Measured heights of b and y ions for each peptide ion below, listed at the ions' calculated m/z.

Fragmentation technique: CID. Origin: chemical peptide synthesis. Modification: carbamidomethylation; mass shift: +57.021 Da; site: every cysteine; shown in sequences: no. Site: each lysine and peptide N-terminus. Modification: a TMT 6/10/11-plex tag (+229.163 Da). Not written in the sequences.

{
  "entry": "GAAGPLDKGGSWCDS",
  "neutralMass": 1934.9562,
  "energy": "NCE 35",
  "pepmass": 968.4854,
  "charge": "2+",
  "mzs": [287.19,358.23,429.27,486.29,584.86,613.37,641.88,685.40,696.42,778.44,811.45,858.45,915.96,1125.52,1168.71,1240.55,1450.68,1507.70,1578.74],
  "intensities": [0.01,0.04,0.06,0.05,0.04,0.02,0.04,0.05,0.03,0.06,0.44,0.07,1.00,0.33,0.02,0.04,0.03,0.04,0.02],
  "label": ["b1","b2","b3","b4","b8 2+","b9 2+","b10 2+","b11 2+","b6","b12 2+","b7","b13 2+","b14 2+","y8","b8","y9","y11","y12","y13"]
}

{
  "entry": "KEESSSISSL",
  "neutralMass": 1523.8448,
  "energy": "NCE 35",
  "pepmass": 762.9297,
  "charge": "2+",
  "mzs": [510.29,553.81,587.43,610.35,653.87,697.38,716.47,845.51,932.55,1019.58,1106.61,1219.69,1306.73],
  "intensities": [0.14,0.90,0.10,0.65,1.00,0.46,0.05,0.07,0.04,0.04,0.08,0.08,0.02],
  "label": ["b5 2+","b6 2+","b1","b7 2+","b8 2+","b9 2+","b2","b3","b4","b5","b6","b7","b8"]
}

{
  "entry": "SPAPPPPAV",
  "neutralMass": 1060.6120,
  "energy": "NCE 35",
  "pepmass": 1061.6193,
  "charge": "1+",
  "mzs": [317.20,383.23,480.28,485.29,577.33,582.34,679.40,745.42,776.45,944.54],
  "intensities": [0.01,0.22,0.12,0.12,1.00,0.07,0.03,0.09,0.02,0.13],
  "label": ["b1","y4","y5","b3","y6","b4","b5","y8","b6","b8"]
}

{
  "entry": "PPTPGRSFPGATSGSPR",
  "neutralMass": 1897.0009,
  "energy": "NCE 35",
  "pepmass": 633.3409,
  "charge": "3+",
  "mzs": [272.17,302.66,327.22,359.20,415.21,416.23,418.25,424.28,461.77,488.75,503.26,525.32,532.26,535.30,583.83,604.30,610.31,612.34,622.38,638.82,647.86,675.34,679.40,687.35,698.38,732.36,737.87,741.90,770.41,786.40,813.93,829.42,835.50,862.45,922.53,976.48,1063.52,1069.60],
  "intensities": [0.03,0.02,0.01,0.03,0.14,0.06,0.16,0.02,0.07,0.06,0.08,0.18,0.02,0.11,0.04,0.15,0.10,0.71,0.16,0.01,0.02,0.07,0.06,0.10,0.11,0.08,0.01,0.07,0.16,0.43,0.62,0.33,1.00,0.18,0.01,0.06,0.07,0.01],
  "label": ["y2","y6 2+","b1","y3","y9 2+","y4","b6 2+","b2","b7 2+","y10 2+","y5","b3","y11 2+","b8 2+","b9 2+","y6","y12 2+","b10 2+","b4","y13 2+","b11 2+","y7","b5","y14 2+","b12 2+","y8","y15 2+","b13 2+","b14 2+","y16 2+","b15 2+","y9","b6","b16 2+","b7","y10","y11","b8"]
}

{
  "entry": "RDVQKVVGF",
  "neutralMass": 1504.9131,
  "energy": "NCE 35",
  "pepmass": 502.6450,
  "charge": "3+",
  "mzs": [166.09,193.64,223.11,251.15,300.69,322.18,364.72,386.27,421.24,453.78,543.35,592.88,600.37,642.41,670.92,728.43,778.50,1005.63],
  "intensities": [0.07,0.04,0.08,0.24,0.03,0.02,0.05,0.45,0.03,1.00,0.15,0.24,0.02,0.20,0.06,0.01,0.03,0.06],
  "label": ["y1","b1 2+","y2","b2 2+","b3 2+","y3","b4 2+","b1","y4","y6 2+","b5 2+","b6 2+","b3","b7 2+","b8 2+","b4","y5","y7"]
}

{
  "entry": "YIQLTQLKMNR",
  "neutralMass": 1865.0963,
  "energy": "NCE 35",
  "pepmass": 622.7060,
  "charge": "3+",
  "mzs": [289.16,389.23,393.23,420.20,445.78,506.32,509.81,560.33,634.38,680.90,723.96,737.44,747.46,777.46,789.48,846.50,848.51,890.54,976.57,1018.60,1089.65,1119.65,1232.73],
  "intensities": [0.02,0.08,0.33,0.08,0.06,0.31,0.10,0.20,0.47,0.33,0.75,0.75,0.37,0.16,0.18,1.00,0.39,0.08,0.12,0.08,0.14,0.10,0.02],
  "label": ["y2","y4 2+","b1","y3","y5 2+","b2","y6 2+","y7 2+","b3","y9 2+","b8 2+","y10 2+","b4","y4","b9 2+","b10 2+","b5","y5","b6","y6","b7","y7","y8"]
}

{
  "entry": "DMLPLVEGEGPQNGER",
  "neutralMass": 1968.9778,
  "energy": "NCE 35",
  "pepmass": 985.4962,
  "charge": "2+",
  "mzs": [345.20,361.18,475.23,476.24,589.32,603.28,686.37,691.34,700.34,747.88,757.36,799.46,886.40,898.53,943.42,1027.57,1072.47,1084.59,1171.53,1213.63,1270.66,1284.62,1381.67,1494.75,1495.77,1609.81,1625.80,1666.83,1795.87],
  "intensities": [0.47,0.02,0.05,0.40,0.56,0.02,0.06,0.02,0.06,0.01,0.50,0.20,0.04,0.25,0.51,0.28,0.25,0.05,0.15,0.30,0.06,0.06,1.00,0.13,0.07,0.03,0.46,0.01,0.06],
  "label": ["b1","y3","y4","b2","b3","y5","b4","y13 2+","y6","y14 2+","y7","b5","y8","b6","y9","b7","y10","b8","y11","b9","b10","y12","y13","y14","b12","b13","y15","b14","b15"]
}

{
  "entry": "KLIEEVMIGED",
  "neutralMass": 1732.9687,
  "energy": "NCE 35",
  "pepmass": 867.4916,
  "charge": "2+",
  "mzs": [433.19,536.34,564.23,585.88,587.43,651.40,700.51,707.94,736.45,792.34,800.97,813.60,942.64,1071.68,1170.75,1301.79,1414.87],
  "intensities": [0.02,0.21,0.03,0.54,0.05,1.00,0.02,0.56,0.18,0.01,0.41,0.04,0.02,0.06,0.12,0.08,0.02],
  "label": ["y4","b5 2+","y5","b6 2+","b1","b7 2+","b2","b8 2+","b9 2+","y7","b10 2+","b3","b4","b5","b6","b7","b8"]
}